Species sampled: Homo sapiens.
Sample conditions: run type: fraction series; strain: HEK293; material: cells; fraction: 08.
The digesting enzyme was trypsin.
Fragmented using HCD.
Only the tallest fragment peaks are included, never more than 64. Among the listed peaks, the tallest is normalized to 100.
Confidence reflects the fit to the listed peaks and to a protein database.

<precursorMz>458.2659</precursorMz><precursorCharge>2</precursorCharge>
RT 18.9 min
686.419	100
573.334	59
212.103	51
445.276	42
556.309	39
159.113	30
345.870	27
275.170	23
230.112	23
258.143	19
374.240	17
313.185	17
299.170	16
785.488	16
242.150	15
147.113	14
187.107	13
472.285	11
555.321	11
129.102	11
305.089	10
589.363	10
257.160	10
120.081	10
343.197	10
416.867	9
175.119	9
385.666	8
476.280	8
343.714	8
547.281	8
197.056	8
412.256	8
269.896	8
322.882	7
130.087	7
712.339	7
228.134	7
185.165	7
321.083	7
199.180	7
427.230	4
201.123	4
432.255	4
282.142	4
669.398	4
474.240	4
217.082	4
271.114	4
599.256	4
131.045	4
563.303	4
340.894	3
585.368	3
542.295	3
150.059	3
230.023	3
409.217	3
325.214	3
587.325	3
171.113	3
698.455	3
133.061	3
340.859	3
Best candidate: (carb)-SVIQAVQK
P(correct): 0.80
Lower-ranked matches: (carb)-SVLQAVQK (prob. 0.20)
These differ only by I and L, which have the same mass.
Neutral mass: 914.517 Da
Explained peaks for the first candidate: 129.102 (y1-H2O), 130.087 (y1-NH3), 131.045 (b1), 147.113 (y1), 171.113 (int AV), 212.103 (b2-H2O), 228.134 (int VQ), 230.112 (b2), 242.150 (int IQ), 257.160 (y2-H2O), 258.143 (y2-NH3), 275.170 (y2), 299.170 (int QAV), 313.185 (int IQA), 343.197 (b3), 343.714 (y6 2+), 374.240 (y3), 412.256 (int VIQA), 427.230 (int QAVQ), 445.276 (y4), 542.295 (b5), 556.309 (y5-NH3), 573.334 (y5), 669.398 (y6-NH3), 686.419 (y6), 785.488 (y7)